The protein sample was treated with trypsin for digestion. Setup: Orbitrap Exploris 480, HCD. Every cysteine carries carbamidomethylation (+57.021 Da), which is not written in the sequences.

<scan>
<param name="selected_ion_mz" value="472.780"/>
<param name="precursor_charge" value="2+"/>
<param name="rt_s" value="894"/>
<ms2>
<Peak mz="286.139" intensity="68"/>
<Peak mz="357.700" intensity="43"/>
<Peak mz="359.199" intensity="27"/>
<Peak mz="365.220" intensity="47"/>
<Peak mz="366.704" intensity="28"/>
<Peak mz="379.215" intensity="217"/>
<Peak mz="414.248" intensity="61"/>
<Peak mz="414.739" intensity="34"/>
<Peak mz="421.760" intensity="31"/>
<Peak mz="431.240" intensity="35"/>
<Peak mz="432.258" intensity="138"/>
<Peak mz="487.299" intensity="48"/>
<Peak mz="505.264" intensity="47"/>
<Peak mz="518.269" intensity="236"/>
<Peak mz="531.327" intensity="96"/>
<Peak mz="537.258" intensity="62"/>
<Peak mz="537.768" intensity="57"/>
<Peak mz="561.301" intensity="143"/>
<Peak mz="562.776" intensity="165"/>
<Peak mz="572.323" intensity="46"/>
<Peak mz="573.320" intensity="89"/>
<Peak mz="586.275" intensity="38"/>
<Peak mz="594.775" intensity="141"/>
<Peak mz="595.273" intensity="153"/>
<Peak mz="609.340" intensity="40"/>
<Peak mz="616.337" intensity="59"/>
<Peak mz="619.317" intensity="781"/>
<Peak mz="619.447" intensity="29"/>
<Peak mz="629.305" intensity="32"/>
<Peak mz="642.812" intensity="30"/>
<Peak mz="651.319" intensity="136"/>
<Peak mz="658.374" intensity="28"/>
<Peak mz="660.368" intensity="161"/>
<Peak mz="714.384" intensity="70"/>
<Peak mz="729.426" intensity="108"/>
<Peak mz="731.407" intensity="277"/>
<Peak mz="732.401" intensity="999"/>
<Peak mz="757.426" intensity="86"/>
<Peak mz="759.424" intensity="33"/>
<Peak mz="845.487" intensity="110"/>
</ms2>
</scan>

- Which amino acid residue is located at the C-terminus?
  That is arginine (R).

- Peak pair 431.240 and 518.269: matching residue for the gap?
  The residue mass of serine (S) is 87.032, which matches the gap of 87.029.

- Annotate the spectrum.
  357.700: y7-H2O++, 366.704: y7++, 431.240: y4, 518.269: y5, 619.317: y6, 714.384: y7-H2O, 732.401: y7, 845.487: y8

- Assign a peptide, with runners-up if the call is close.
  #1 VLLTSNAAR	99%